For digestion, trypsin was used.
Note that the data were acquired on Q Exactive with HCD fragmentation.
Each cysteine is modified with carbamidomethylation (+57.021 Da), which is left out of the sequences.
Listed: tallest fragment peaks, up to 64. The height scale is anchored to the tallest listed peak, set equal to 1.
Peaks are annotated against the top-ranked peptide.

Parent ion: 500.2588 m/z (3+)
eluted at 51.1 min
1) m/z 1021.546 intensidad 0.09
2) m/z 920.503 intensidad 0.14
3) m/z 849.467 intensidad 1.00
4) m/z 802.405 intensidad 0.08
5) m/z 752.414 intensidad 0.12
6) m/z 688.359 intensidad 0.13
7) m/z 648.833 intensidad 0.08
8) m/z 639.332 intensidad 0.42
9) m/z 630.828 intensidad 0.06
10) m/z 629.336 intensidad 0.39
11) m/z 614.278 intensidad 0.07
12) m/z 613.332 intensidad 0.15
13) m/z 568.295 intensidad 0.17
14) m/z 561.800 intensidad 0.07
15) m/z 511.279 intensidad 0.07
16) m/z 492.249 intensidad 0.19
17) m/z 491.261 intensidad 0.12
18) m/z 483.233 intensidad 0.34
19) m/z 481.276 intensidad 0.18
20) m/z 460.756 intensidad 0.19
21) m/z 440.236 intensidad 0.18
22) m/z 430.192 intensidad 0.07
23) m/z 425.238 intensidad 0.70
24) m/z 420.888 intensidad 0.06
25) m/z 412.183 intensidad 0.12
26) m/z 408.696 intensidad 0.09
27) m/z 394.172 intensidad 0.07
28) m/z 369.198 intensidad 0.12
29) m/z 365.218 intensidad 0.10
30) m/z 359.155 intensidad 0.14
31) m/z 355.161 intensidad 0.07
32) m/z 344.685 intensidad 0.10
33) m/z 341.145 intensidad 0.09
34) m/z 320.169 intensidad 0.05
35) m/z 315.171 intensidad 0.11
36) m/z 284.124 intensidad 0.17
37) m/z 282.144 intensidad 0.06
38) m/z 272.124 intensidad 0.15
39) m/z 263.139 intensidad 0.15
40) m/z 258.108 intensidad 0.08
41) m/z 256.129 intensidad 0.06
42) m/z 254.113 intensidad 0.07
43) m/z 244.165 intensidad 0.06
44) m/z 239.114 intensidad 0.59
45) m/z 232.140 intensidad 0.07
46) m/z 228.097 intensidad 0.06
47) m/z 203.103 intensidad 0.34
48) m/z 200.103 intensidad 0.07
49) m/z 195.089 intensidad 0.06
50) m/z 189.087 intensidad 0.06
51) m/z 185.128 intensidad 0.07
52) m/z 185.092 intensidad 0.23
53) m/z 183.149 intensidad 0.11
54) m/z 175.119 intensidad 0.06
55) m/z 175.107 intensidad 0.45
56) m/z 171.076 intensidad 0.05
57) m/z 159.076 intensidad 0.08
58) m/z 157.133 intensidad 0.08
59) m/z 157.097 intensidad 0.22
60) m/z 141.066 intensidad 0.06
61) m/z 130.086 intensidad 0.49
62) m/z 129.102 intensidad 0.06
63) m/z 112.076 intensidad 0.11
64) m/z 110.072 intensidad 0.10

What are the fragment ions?
110.072 = immonium H, 157.133 = internal IA-CO, 171.076 = internal TS-H2O, 175.107 = a2, 175.119 = y1, 185.092 = b2-H2O, 185.128 = internal IA, 189.087 = internal TS, 195.089 = internal HG, 200.103 = internal AQ, 203.103 = b2, 232.140 = y2, 272.124 = b3-H2O, 320.169 = y6++, 359.155 = b4-H2O, 369.198 = y3, 425.238 = y8++, 440.236 = y4, 460.756 = y9++, 481.276 = internal PIAQA, 511.279 = y10++, 561.800 = y11++, 568.295 = y5, 639.332 = y6, 648.833 = y13++, 752.414 = y7, 849.467 = y8, 920.503 = y9, 1021.546 = y10

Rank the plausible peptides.
TTSSTTAPIAQAHGR
Confidence: very high